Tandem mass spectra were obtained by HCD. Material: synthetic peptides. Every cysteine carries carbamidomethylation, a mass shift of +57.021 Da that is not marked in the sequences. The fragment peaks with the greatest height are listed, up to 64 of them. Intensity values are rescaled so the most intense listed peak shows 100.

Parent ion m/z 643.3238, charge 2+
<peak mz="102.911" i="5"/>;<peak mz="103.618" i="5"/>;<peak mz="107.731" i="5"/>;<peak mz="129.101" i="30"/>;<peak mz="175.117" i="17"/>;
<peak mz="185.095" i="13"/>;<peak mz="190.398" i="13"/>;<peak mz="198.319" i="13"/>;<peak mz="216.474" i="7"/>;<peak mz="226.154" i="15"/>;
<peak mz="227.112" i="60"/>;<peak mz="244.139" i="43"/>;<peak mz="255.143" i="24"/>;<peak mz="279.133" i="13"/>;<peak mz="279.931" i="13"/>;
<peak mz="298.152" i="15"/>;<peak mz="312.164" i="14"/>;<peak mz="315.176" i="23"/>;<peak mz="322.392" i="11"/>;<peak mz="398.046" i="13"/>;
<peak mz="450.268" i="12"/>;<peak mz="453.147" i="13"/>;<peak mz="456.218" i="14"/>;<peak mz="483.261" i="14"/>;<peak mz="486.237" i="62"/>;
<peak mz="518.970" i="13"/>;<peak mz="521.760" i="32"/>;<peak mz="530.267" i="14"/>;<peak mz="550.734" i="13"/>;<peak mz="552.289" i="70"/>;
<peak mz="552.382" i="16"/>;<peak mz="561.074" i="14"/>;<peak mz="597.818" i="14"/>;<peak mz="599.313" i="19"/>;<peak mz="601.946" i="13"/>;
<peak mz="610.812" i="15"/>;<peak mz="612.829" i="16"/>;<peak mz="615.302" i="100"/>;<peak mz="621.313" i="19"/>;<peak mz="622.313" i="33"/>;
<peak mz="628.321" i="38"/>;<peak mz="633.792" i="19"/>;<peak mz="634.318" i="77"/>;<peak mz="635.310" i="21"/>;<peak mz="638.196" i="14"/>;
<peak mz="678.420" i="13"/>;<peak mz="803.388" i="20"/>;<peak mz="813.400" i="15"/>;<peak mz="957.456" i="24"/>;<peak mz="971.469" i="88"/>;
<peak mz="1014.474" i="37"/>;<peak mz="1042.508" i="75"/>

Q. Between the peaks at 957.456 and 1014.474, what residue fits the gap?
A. The spacing of 57.018 matches glycine (G), whose residue mass is 57.021.

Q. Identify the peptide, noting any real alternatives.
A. SRAPACLGSGGPR
Reliability: confident

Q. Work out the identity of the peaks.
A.
175.117: y1
530.267: y6
803.388: y8
971.469: y10
486.237: y10^2
1042.508: y11
521.760: y11^2
244.139: b2
315.176: b3
483.261: b5
813.400: b8
957.456: b10
1014.474: b11
255.143: y2-NH3
312.164: y3-NH3
456.218: y5-NH3
227.112: b2-NH3
298.152: b3-NH3
634.318: precursor-H2O^2